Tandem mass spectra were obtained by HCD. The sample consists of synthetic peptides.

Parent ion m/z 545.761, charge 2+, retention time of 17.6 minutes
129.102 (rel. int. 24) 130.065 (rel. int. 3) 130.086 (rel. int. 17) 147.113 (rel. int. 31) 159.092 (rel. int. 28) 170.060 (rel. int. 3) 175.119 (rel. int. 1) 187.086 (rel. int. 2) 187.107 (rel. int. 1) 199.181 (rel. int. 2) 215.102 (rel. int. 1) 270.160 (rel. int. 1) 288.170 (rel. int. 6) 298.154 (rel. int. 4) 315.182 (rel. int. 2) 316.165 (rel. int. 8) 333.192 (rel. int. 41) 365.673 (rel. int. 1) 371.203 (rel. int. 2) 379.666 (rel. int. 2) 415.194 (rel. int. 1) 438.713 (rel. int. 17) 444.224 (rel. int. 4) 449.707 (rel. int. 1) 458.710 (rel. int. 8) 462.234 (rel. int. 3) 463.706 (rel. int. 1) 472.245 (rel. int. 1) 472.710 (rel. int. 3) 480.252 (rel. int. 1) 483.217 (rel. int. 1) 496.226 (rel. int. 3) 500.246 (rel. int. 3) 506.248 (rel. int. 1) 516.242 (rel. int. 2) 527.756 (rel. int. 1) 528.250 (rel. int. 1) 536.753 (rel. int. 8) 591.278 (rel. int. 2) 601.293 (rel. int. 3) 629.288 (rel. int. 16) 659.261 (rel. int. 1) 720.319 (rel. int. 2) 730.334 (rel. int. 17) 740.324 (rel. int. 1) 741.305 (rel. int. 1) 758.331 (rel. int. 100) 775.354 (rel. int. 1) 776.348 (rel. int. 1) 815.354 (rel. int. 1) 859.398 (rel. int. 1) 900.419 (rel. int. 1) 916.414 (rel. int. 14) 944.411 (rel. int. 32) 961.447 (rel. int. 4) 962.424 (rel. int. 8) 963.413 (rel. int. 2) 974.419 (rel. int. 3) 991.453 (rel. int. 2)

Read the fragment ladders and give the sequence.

The precursor's neutral mass is 1089.507 Da, given m/z 545.761 and charge 2+.

y series, read from the C-terminus, beginning at water plus a proton (19.018):
y1 147.113: +128.095 = K
y2 333.192: +186.079 = W
y3 462.234: +129.042 = E
y4 591.278: +129.044 = E
y5 720.319: +129.041 = E
y7 991.453: +271.134 = maybe D + R; order not shown
The gap from the last y ion to the whole peptide (MH+) is 99.06, which corresponds to V

With a proton (1.007) as the starting point, the b ladder from the N-terminus reads:
b2 215.102: +214.095 = maybe D + V; order not shown
b3 371.203: +156.101 = R
b4 500.246: +129.043 = E
b5 629.288: +129.042 = E
b6 758.331: +129.043 = E
b7 944.411: +186.080 = W
Remainder from the last b ion to MH+ minus water: 128.09 = K

Across the two ladders, b 215.102 to the complement of y 991.453: 115.03 = D

Match = VDREEEWK, mass (calc.) = 1089.509 Da.

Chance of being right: 99%
Annotated peaks: 758.331 -> b(6), 333.192 -> y(2), 944.411 -> b(7), 147.113 -> y(1), 159.092 -> W immonium, 129.102 -> y(1)-H2O, 730.334 -> a(6), 438.713 -> y(6)++, 130.086 -> y(1)-NH3, 629.288 -> b(5), 916.414 -> a(7), 536.753 -> precursor-H2O++, 316.165 -> y(2)-NH3, 444.224 -> y(3)-H2O, 496.226 -> y(7)++, 601.293 -> a(5), 500.246 -> b(4), 472.710 -> b(7)++, 974.419 -> y(7)-NH3, 462.234 -> y(3), 315.182 -> y(2)-H2O, 371.203 -> b(3), 991.453 -> y(7), 720.319 -> y(5), 379.666 -> b(6)++, 591.278 -> y(4), 741.305 -> b(6)-NH3, 740.324 -> b(6)-H2O, 215.102 -> b(2), 415.194 -> internal REE, 483.217 -> b(4)-NH3, 187.107 -> a(2), 859.398 -> y(6)-NH3, 463.706 -> b(7)-H2O++